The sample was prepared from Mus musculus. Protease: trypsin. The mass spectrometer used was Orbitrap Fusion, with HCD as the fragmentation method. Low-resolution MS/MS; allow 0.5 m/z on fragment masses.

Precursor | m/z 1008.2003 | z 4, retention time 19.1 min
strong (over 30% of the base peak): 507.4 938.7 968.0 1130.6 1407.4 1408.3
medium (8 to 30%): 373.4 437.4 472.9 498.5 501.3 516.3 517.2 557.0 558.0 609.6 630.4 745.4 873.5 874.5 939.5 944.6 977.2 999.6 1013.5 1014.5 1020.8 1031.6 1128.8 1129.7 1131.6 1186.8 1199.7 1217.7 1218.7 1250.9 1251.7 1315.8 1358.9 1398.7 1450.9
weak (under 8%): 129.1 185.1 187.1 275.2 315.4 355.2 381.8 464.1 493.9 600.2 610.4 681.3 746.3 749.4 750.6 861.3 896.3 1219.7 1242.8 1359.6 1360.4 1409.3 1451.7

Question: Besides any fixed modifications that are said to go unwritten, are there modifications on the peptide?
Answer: None to report.

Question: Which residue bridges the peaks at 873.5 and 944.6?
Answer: The residue matching the gap of 71.1 is alanine (A), residue mass 71.0.

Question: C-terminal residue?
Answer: Lysine [K].

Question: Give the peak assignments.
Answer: 275.2: y2; 501.3: y4; 749.4: y6; 977.2: y17^2; 1020.8: y18^2; 1128.8: y20^2; 1250.9: y22^2; 1358.9: y24^2; 1407.4: y25^2; 938.7: y25^3; 1450.9: y26^2; 315.4: b3; 630.4: b6; 745.4: b7; 373.4: b7^2; 873.5: b8; 437.4: b8^2; 944.6: b9; 472.9: b9^2; 1031.6: b10; 516.3: b10^2; 1130.6: b11; 1217.7: b12; 609.6: b12^2; 507.4: b10-H2O^2; 1013.5: b10-H2O or b29^3; 746.3: b7+i; 874.5: b8+i; 1218.7: b12+i

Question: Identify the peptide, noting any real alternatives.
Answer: RASSDLDQASVSPSEEDSESPSESEKTSDQDFTPEKK
Est. probability: 99%